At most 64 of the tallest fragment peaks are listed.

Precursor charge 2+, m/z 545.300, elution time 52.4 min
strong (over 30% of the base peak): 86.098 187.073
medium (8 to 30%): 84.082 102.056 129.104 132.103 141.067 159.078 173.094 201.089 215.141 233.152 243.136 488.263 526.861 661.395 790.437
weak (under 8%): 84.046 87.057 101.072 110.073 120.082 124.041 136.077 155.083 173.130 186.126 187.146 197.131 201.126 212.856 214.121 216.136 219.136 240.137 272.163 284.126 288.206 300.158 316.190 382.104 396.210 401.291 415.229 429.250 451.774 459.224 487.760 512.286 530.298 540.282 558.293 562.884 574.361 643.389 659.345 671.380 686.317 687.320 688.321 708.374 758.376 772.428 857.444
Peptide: AEVESKKGEL, 99%
Formula: C46H80N12O18
Calculated mass: 1088.5714 Da
Matched intensity: 43%
Cleavages seen: 7 of 9
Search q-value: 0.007
Protein's organism: Homo sapiens
Residues the ladder does not order: A1-E2
Assigned peaks: 86.098 -> L/I immonium, 132.103 -> y1, 84.082 -> K-NH3 immonium, 661.395 -> y6, 173.094 -> a2, 243.136 -> y2-H2O, 201.089 -> b2, 102.056 -> E immonium, 790.437 -> y7, 84.046 -> E-H2O immonium, 300.158 -> b3, 272.163 -> a3, 772.428 -> b7, 415.229 -> b8²⁺, 574.361 -> y5, 643.389 -> y6-H2O

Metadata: Sample source (organism): Homo sapiens. Conditions of this sample: strain: HAP1; material: cultured cells; extract: HLA class I immunopeptides (W6/32 immunoprecipitation). These peptides were analyzed without prior protease digestion. The peptide ions were fragmented by HCD; the mass spectrometer was Q Exactive HF.